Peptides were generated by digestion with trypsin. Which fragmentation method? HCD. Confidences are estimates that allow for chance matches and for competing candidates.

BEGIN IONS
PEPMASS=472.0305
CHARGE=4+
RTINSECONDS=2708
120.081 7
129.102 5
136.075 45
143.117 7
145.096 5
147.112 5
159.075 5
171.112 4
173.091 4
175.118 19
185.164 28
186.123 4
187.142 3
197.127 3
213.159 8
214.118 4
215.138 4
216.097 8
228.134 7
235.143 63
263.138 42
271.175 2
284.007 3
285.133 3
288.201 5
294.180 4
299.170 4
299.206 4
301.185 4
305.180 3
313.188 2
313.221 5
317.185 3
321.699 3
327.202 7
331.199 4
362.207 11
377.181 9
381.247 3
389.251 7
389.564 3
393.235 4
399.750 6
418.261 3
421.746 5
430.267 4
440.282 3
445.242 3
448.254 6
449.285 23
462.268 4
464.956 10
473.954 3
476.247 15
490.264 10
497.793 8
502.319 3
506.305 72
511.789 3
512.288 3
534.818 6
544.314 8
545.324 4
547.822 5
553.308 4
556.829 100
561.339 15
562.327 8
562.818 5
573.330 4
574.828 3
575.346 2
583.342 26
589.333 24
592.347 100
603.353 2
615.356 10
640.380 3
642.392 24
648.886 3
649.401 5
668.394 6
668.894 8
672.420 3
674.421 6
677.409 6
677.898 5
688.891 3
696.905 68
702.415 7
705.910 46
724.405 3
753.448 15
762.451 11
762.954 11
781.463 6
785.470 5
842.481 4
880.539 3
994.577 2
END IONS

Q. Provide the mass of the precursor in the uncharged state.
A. It is 1884.093 Da, since (m/z − 1.00728) × 4 gives that value.

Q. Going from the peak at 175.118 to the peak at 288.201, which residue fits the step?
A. The gap is 113.083, which matches leucine or isoleucine (L/I), residue mass 113.084.

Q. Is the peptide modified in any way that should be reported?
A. None.

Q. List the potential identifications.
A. VYVIGGIATNVRPGVTIR
Estimated probability: 0.99

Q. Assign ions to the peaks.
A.
* 175.118 = y1
* 288.201 = y2
* 389.251 = y3
* 642.392 = y6
* 321.699 = y6^2
* 399.750 = y7^2
* 449.285 = y8^2
* 506.305 = y9^2
* 556.829 = y10^2
* 592.347 = y11^2
* 648.886 = y12^2
* 705.910 = y14^2
* 762.451 = y15^2
* 263.138 = b2
* 362.207 = b3
* 589.333 = b6
* 702.415 = b7
* 271.175 = y2-NH3
* 186.123 = y3-H2O^2
* 313.188 = y6-NH3^2
* 781.463 = y7-NH3
* 880.539 = y8-NH3
* 440.282 = y8-H2O^2
* 994.577 = y9-NH3
* 497.793 = y9-NH3^2
* 547.822 = y10-H2O^2
* 583.342 = y11-H2O^2
* 640.380 = y12-NH3^2
* 668.394 = y13-H2O^2
* 696.905 = y14-H2O^2
* 753.448 = y15-H2O^2
* 235.143 = a2
* 561.339 = a6
* 674.421 = a7
* 143.117 = int(IG-CO)
* 145.096 = int(AT-CO)
* 171.112 = int(IG)
* 173.091 = int(AT)
* 185.164 = int(VI-CO)
* 187.142 = int(TI-CO)
* 197.127 = int(TI-H2O)
* 213.159 = int(VI)
* 214.118 = int(NV)
* 215.138 = int(TI)
* 216.097 = int(TN)
* 228.134 = int(IGG)
* 299.170 = int(GGIA)
* 327.202 = int(VIGG)
* 136.075 = imm Y
* 668.894 = y13-H2O^2 iso1
* 762.954 = y15^2 iso1

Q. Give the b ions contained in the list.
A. b2, b3, b6 and b7.

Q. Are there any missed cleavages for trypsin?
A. No missed sites.